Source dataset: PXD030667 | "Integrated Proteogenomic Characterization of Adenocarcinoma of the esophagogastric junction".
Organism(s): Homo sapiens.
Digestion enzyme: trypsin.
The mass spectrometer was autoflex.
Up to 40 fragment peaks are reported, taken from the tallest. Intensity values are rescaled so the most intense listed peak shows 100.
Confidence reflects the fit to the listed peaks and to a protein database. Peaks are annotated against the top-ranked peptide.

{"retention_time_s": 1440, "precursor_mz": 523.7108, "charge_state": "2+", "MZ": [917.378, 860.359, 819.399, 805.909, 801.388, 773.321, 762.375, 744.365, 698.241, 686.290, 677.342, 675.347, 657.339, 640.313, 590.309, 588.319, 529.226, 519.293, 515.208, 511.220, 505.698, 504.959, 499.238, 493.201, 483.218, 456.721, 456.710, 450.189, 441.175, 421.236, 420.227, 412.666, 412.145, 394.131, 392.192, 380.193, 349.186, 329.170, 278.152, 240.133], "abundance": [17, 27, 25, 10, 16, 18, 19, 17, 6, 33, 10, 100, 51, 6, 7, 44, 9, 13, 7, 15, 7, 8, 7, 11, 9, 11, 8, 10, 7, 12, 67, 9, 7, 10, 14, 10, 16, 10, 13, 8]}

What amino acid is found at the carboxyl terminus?
The residue is lysine (K).

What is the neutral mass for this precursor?
Evaluating 2 × (m/z − 1.00728) gives 1045.407 Da.

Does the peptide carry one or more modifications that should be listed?
Yes. Modification(s): acetylation on the N-terminus and phosphorylation on S5.

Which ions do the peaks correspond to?
278.152: y_2
349.186: y_3
420.227: y_4
519.293: y_5
686.290: y_6
773.321: y_7
860.359: y_8
917.378: y_9
698.241: b_7
588.319: y_6-H3PO4
675.347: y_7-H3PO4
762.375: y_8-H3PO4
819.399: y_9-H3PO4
450.189: y_9-H2O^2+
529.226: b_6-H3PO4
515.208: precursor-NH3^2+

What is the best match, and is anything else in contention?
(ac)-SGSSS(ph)VAAMK (prob. 98%)

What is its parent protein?
Guanine nucleotide-binding protein G(I)/G(S)/G(O) subunit gamma-5 (GNG5, P63218), residues 2 to 11.

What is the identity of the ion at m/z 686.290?
m/z 686.290: y_6, the last 6 residues (SVAAMK), charge 1+.